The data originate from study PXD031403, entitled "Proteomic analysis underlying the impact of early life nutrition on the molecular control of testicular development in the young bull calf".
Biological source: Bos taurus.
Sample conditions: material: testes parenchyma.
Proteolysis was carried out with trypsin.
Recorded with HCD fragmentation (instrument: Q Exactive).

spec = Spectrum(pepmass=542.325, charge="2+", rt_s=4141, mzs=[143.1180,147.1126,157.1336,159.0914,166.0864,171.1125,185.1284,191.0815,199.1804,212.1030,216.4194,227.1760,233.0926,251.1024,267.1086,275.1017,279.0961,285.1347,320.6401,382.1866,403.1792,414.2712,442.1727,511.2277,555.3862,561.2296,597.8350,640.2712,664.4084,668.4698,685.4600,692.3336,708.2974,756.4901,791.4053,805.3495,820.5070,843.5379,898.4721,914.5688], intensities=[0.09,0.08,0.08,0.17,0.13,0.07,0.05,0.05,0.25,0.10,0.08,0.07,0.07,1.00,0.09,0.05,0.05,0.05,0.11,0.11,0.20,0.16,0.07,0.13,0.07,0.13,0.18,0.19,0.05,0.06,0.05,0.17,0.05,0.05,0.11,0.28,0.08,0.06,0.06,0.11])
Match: DSNVLPVIVK (high, 90%)
PTMs: none
Molecular formula: C49H86N12O15
Calculated mass: 1082.6336 Da
From protein: Translation initiation factor IF-2, mitochondrial (MTIF2, P46198)
Position in protein: 512-521
Taxon: Bos taurus
Neutral mass: 1082.635 Da
Identified fragments: 147.1126 = y1+ | 555.3862 = y5+ | 668.4698 = y6+